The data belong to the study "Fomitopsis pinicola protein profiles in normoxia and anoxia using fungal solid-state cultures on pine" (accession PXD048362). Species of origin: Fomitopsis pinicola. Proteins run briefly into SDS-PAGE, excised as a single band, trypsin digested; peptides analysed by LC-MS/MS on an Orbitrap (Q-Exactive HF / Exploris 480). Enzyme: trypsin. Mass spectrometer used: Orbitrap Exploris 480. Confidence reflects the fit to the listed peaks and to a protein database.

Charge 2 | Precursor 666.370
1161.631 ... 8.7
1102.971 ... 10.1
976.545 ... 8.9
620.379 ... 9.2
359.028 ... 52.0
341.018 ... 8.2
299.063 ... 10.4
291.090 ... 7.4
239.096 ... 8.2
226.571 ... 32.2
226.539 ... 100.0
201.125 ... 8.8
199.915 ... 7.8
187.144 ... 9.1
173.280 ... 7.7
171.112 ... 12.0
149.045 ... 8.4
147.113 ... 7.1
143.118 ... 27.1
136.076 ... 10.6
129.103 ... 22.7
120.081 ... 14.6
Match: GIGQENLFNVLK
Probability: 90%
Formula: C60H98N16O18; Intensity explained: 28%; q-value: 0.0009; Measured neutral mass: 1330.725 Da; Order not shown by the fragments: G1-I2, G3-Q4, E5-L7, F8-L11
Peak labels: 120.081 immonium F | 129.103 y1-H2O | 143.118 a2 | 147.113 y1 | 171.112 b2 | 620.379 y5 | 976.545 y8 | 1161.631 y10